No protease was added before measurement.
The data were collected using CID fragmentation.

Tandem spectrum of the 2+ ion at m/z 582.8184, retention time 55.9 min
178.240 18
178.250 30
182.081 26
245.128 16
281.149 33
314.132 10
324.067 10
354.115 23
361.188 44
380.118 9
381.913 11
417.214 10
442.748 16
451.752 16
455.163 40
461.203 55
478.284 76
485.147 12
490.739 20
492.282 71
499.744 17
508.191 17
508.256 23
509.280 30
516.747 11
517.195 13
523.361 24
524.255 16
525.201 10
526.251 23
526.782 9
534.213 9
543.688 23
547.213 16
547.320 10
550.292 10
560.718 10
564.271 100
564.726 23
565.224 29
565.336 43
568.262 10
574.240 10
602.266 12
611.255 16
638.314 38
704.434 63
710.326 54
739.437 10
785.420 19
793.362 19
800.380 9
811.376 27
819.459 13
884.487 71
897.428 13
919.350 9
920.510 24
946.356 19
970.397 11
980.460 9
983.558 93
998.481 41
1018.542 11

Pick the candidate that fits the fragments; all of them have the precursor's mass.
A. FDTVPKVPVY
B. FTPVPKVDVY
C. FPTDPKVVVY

The answer is C, FPTDPKVVVY. b and y ions that find a matching peak: 7 for A, 8 for B and 13 for C.

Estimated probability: 0.99
Marked peaks:
182.081: y1
245.128: b2
281.149: y2
314.132: internal PTD
442.748: b8++
451.752: y8-H2O++
461.203: b4
492.282: b9++
509.280: y9++
523.361: internal PKVVV
704.434: y6
785.420: b7
819.459: y7
884.487: b8
920.510: y8
983.558: b9